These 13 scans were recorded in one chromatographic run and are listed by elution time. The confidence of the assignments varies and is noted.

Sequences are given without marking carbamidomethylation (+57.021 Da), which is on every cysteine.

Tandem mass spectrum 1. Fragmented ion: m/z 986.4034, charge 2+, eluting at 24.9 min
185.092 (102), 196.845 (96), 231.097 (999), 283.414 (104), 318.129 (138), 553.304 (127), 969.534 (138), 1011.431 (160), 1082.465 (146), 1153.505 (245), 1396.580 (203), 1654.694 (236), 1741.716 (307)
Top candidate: SPEGPREEEAAGGEEESPD
Conf.: very likely
Explained intensity: 85%
Assigned peaks:
- 231.10: y2 +PD
- 318.13: y3 +S
- 185.09: b2 +SP
- 1011.43: b9
- 1082.47: b10 +A
- 1153.51: b11 +A
- 1396.58: b14 +GGE
- 1654.69: b16 +EE
- 1741.72: b17 +S

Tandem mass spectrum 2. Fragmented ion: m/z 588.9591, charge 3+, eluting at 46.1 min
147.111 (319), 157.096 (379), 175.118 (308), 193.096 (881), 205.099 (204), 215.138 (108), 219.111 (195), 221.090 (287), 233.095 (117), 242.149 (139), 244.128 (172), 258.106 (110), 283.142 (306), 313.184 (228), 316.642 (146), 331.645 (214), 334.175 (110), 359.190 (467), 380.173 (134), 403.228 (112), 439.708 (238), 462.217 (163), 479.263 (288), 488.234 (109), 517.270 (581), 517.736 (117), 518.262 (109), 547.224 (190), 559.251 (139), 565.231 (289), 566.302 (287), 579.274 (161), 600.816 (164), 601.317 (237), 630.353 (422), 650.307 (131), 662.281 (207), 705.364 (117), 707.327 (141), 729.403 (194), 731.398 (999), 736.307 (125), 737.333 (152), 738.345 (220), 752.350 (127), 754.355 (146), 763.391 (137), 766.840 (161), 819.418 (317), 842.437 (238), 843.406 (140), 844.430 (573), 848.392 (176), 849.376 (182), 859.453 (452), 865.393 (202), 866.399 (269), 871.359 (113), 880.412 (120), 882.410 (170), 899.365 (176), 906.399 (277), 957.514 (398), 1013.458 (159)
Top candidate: PENHSPPFQTINVER
Conf.: near certain
Explained intensity: 33%
Assigned peaks:
- 175.12: y1 +R
- 403.23: y3 +VE
- 517.27: y4 +N
- 630.35: y5 +I
- 731.40: y6 +T
- 859.45: y7 +Q
- 600.82: y10++ +PPF
- 565.23: b5
- 662.28: b6 +P
- 331.65: b6++
- 380.17: b7++ +P
- 906.40: b8 +F
- 517.74: b9++ +Q
- 842.44: y7-NH3
- 547.22: b5-H2O
- 559.25: b10-H2O++
- 601.32: y10++ isotope

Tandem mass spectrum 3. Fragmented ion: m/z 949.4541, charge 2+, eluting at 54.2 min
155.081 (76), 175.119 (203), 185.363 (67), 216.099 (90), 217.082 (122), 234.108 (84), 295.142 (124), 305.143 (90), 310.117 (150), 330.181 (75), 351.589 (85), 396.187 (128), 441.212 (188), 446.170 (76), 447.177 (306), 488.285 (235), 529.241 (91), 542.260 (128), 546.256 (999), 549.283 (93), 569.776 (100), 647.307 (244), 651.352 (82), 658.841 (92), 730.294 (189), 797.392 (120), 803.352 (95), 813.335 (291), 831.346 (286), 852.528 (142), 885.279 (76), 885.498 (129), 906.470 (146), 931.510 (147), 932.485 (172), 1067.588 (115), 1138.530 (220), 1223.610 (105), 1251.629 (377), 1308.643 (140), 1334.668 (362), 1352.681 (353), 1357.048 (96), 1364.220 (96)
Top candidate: S(fo)GHHPGETPPLITPGSAQS
Conf.: toss-up
Other contenders: (fo)-SGHHPGETPPLITPGSAQS (toss-up)
Assigned peaks for the leading candidate:
- 234.11: y2 +QS
- 305.14: y3 +A
- 546.26: y6 +PGS
- 647.31: y7 +T
- 1067.59: y11
- 310.12: b3 +S(fo)GH
- 447.18: b4 +H
- 730.29: b7 +PGE
- 831.35: b8 +T
- 1138.53: b11 +PPL
- 569.78: b11++
- 1251.63: b12 +I
- 1352.68: b13 +T
- 797.39: b16++ +PGS
- 216.10: y2-H2O
- 217.08: y2-NH3
- 813.34: b8-H2O
- 1334.67: b13-H2O
- 803.35: a8
- 155.08: int(PG)
- 441.21: int(PGSAQ)

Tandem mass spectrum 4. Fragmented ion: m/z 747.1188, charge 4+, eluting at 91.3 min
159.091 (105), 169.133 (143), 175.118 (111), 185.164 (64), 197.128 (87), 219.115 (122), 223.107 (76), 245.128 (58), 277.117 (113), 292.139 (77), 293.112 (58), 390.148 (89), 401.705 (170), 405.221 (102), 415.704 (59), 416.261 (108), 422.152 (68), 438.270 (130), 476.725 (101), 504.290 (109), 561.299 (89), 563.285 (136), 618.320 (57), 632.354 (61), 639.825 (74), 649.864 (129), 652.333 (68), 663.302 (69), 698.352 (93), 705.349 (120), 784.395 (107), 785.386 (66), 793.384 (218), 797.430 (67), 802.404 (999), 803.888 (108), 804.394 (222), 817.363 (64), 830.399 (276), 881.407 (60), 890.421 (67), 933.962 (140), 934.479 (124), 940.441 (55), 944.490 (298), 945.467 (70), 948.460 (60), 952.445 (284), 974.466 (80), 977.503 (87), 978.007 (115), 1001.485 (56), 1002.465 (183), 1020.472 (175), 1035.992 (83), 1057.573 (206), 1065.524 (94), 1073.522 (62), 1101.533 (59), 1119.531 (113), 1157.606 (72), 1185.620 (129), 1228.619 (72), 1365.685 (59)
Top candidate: GPHLVQS(fo)DGTVPFWAHAGNAIPSSDQIR
Conf.: toss-up
Other contenders: GPHLVQSDGT(fo)VPFWAHAGNAIPSSDQIR (long shot)
Assigned peaks for the leading candidate:
- 175.12: y1 +R
- 416.26: y3 +QI
- 618.32: y5 +SD
- 705.35: y6 +S
- 802.40: y7 +P
- 401.71: y7++
- 1228.62: y12
- 1365.69: y13 +H
- 933.96: y17++
- 785.39: y22+++
- 292.14: b3 +GPH
- 405.22: b4 +L
- 504.29: b5 +V
- 632.35: b6 +Q
- 1020.47: b10
- 1119.53: b11 +V
- 1035.99: b20++
- 784.40: y7-H2O
- 1002.47: b10-H2O
- 1101.53: b11-H2O
- 169.13: int(VP-CO)
- 197.13: int(VP)
- 245.13: int(PF)
- 159.09: immonium W

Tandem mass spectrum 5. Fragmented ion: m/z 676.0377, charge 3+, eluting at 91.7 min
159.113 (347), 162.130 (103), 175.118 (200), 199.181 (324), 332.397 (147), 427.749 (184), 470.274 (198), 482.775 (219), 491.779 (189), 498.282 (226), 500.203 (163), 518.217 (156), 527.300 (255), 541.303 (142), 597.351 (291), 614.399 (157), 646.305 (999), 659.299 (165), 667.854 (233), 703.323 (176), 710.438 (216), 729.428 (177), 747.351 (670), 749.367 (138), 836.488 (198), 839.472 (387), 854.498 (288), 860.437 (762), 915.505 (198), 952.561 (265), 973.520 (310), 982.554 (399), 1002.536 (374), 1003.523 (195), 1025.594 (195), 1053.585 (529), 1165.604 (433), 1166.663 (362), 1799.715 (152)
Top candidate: RPLMVLGSQALLTPTS(fo)ADK
Conf.: toss-up
Other contenders: RPLMVLGSQALLTPT(fo)SADK (long shot)
Assigned peaks for the leading candidate:
- 646.31: y6
- 747.35: y7 +T
- 860.44: y8 +L
- 973.52: y9 +L
- 498.28: b4
- 597.35: b5 +V
- 710.44: b6 +L
- 854.50: b8 +GS
- 427.75: b8++
- 982.55: b9 +Q
- 491.78: b9++
- 1053.59: b10 +A
- 527.30: b10++
- 1166.66: b11 +L
- 175.12: b3-H2O++
- 836.49: b8-H2O
- 482.78: b9-H2O++
- 1025.59: a10

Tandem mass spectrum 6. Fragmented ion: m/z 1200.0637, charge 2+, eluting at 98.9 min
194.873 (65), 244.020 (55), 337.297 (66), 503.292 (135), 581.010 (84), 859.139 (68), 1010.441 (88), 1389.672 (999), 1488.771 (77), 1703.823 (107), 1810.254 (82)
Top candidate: YAFGQETNVPLNNFS(fo)ADQVTR
Conf.: long shot
Assigned peaks:
- 503.29: y4
- 1389.67: y12
- 1488.77: y13 +V
- 1703.82: y15 +TN
- 1010.44: b9

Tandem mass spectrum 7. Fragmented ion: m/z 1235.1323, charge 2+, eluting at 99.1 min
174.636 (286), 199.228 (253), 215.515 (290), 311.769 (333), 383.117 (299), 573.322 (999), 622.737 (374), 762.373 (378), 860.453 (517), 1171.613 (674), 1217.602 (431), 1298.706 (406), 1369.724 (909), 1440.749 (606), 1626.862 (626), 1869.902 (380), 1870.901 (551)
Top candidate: SALQSINEWAAQTTD(-h2o)GKLPEVTK
Conf.: long shot
Other contenders: SALQSINEWAAQT(-h2o)TDGKLPEVTK (long shot); SALQSINEWAAQTT(-h2o)DGKLPEVTK (long shot)
Assigned peaks for the leading candidate:
- 573.32: y5
- 1298.71: y12
- 1369.72: y13 +A
- 1440.75: y14 +A
- 1626.86: y15 +W
- 1869.90: y17 +NE
- 1870.90: y17 isotope

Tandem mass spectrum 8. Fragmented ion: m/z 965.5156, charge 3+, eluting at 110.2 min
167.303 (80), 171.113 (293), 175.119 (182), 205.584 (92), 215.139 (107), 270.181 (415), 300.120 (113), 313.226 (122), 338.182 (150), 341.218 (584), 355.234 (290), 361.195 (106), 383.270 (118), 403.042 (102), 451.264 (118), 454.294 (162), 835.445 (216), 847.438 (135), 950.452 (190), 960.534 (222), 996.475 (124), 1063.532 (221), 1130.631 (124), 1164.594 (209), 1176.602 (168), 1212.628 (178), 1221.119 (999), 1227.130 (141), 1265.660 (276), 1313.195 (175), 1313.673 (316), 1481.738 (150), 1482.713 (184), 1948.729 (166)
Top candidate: VAVAIPNRPPDAVLTDTTS(fo)LNQAALYR
Conf.: toss-up
Other contenders: VAVAIPNRPPDAVLTDTT(fo)SLNQAALYR (long shot)
Assigned peaks for the leading candidate:
- 175.12: y1 +R
- 338.18: y2 +Y
- 451.26: y3 +L
- 835.45: y7
- 1063.53: y9 +S(fo)L
- 1164.59: y10 +T
- 1265.66: y11 +T
- 1481.74: y13 +TD
- 847.44: y15++ +VL
- 1221.12: y22++
- 1313.20: y24++ +AI
- 171.11: b2 +VA
- 270.18: b3 +V
- 341.22: b4 +A
- 454.29: b5 +I
- 1130.63: b11
- 1212.63: y22-NH3++
- 313.23: a4
- 215.14: int(LT)
- 355.23: int(AVAI)

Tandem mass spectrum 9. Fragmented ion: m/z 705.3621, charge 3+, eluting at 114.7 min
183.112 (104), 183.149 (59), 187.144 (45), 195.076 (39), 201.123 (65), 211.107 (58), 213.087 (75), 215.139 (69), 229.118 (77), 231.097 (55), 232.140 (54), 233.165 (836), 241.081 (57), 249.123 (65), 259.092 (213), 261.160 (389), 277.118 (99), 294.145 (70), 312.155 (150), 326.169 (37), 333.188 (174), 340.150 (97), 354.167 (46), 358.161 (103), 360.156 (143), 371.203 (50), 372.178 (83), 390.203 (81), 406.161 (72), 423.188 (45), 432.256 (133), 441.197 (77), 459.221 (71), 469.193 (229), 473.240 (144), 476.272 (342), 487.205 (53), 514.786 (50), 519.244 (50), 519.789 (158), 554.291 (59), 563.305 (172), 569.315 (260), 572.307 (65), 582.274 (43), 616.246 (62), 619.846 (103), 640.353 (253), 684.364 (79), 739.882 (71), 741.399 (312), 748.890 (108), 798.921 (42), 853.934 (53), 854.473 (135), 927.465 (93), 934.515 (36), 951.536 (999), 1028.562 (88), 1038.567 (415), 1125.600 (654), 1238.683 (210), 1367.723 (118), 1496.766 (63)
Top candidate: LFET(fo)VEELSSPLTAHVTGR
Conf.: very likely
Explained intensity: 82%
Assigned peaks:
- 232.14: y2 +GR
- 333.19: y3 +T
- 432.26: y4 +V
- 569.32: y5 +H
- 640.35: y6 +A
- 741.40: y7 +T
- 371.20: y7++
- 951.54: y9 +PL
- 476.27: y9++
- 1038.57: y10 +S
- 519.79: y10++
- 1125.60: y11 +S
- 563.31: y11++
- 1238.68: y12 +L
- 619.85: y12++
- 1367.72: y13 +E
- 684.36: y13++
- 1496.77: y14 +E
- 748.89: y14++
- 927.47: y17++ +ET(fo)V
- 261.16: b2 +LF
- 390.20: b3 +E
- 519.24: b4 +T(fo)
- 934.52: y9-NH3
- 739.88: y14-H2O++
- 853.93: y16-H2O++
- 233.17: a2
- 183.11: int(LS-H2O)
- 187.14: int(LT-CO)
- 201.12: int(LS)
- 211.11: int(T(fo)V-H2O)
- 215.14: int(LT)
- 229.12: int(T(fo)V)
- 231.10: int(ET(fo)-CO)
- 241.08: int(ET(fo)-H2O)
- 249.12: int(FE-CO)
- 259.09: int(ET(fo))
- 277.12: int(FE)
- 340.15: int(ET(fo)V-H2O)
- 354.17: int(EEL-H2O)
- 358.16: int(ET(fo)V)
- 372.18: int(EEL)
- 406.16: int(FET(fo))
- 487.21: int(ET(fo)VE)

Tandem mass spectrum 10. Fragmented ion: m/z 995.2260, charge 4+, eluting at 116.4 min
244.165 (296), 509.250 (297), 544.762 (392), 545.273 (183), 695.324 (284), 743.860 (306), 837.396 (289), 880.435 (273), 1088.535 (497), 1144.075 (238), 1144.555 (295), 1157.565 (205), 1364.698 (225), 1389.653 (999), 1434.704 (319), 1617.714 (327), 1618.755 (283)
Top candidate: RLQDYGFHAPTMSWPVAGTLMVEPTESEDKAELDR picked at isotope +1
Conf.: toss-up
Assigned peaks:
- 1389.65: y12
- 695.32: y12++
- 1144.08: y21++
- 880.44: b7
- 509.25: b8++ +H
- 1088.54: b9 +A
- 544.76: b9++
- 743.86: b13-H2O++
- 837.40: b14-NH3++

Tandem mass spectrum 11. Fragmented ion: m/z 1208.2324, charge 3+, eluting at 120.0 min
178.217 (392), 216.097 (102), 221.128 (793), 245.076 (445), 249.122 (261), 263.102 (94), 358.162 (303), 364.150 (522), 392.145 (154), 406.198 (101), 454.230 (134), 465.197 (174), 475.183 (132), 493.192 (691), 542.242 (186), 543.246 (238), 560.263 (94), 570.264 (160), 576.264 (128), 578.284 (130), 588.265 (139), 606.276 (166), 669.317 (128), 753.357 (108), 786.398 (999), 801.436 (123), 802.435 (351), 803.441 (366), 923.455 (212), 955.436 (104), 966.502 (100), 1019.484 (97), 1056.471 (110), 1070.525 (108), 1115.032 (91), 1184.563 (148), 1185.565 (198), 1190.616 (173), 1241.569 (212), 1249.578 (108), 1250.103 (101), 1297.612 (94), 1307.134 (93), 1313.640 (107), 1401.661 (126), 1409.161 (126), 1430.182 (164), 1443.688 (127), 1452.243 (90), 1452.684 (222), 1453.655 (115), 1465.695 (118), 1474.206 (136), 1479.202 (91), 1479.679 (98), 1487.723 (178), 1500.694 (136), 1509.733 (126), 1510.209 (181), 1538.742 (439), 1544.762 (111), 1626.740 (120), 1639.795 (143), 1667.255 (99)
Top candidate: TFDEIASGFR(cit)QGGASQSDKTPEELFHPLGADSQV
Conf.: likely
Other contenders: TFDEIASGFRQ(deam)GGASQSDKTPEELFHPLGADSQV (long shot)
Assigned peaks for the leading candidate:
- 576.26: y6
- 786.40: y8 +PL
- 923.46: y9 +H
- 1070.53: y10 +F
- 1538.74: y14
- 1639.80: y15 +T
- 1185.57: y23++
- 1249.58: y24++ +Q
- 1401.66: y26++ +FR(cit)
- 1430.18: y27++ +G
- 249.12: b2 +TF
- 364.15: b3 +D
- 493.19: b4 +E
- 606.28: b5 +I
- 1500.69: y29-NH3++
- 475.18: b4-H2O
- 588.27: b5-H2O
- 221.13: a2
- 465.20: a4
- 578.28: a5
- 216.10: int(SQ)
- 245.08: int(DE)
- 263.10: int(FD)
- 358.16: int(DEI)
- 392.15: int(FDE)
- 454.23: int(PLGAD)
- 753.36: int(PEELFH)

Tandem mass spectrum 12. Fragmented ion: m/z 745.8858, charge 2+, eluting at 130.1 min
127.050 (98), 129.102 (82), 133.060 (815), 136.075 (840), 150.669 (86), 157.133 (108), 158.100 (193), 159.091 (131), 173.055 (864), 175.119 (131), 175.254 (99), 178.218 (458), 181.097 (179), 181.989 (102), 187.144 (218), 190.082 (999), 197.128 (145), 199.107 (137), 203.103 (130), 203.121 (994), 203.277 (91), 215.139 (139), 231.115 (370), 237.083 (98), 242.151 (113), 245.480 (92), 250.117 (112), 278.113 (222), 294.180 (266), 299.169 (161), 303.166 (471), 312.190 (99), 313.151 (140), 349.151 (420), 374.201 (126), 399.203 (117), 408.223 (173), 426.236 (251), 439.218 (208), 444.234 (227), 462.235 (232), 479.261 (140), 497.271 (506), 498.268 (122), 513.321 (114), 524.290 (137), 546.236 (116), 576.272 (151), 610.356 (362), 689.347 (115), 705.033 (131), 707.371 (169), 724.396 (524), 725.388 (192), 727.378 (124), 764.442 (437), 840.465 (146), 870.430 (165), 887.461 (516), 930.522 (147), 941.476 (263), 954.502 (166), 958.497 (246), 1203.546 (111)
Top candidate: MVPTINAINYALGN
Conf.: near certain
Explained intensity: 53%
Assigned peaks:
- 133.06: y1 +N
- 190.08: y2 +G
- 303.17: y3 +L
- 374.20: y4 +A
- 231.12: b2 +MV
- 727.38: b7
- 840.47: b8 +I
- 954.50: b9 +N
- 173.06: y2-NH3
- 524.29: b5-H2O
- 203.12: a2
- 242.15: int(ALG)
- 294.18: int(PTI-H2O)
- 299.17: int(INA)
- 312.19: int(PTI)
- 349.15: int(NYA)
- 426.24: int(PTIN)
- 462.24: int(AINY)
- 497.27: int(PTINA)
- 610.36: int(PTINAI)
- 136.08: immonium Y

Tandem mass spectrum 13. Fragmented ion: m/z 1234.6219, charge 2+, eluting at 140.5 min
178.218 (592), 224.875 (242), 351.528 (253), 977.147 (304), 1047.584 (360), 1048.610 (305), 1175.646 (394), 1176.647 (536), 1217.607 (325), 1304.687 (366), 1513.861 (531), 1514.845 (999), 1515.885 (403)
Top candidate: GLDLN(deam)GGPDDPLQQTGQLFGGLVR
Conf.: long shot
Other contenders: GLDLNGGPDDPLQ(deam)QTGQLFGGLVR (long shot); GLDLNGGPDDPLQQ(deam)TGQLFGGLVR (long shot)
Assigned peaks for the leading candidate:
- 1047.58: y10
- 1175.65: y11 +Q
- 1513.86: y14 +PLQ
- 1176.65: y11 isotope

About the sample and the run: Source organism: Homo sapiens. Recorded for this sample: material: retinal pigment epithelium, organelle-enriched fraction; clinical group: no AMD (Minnesota Grading System stage 1). For digestion, trypsin was used. Run on Orbitrap Fusion Lumos.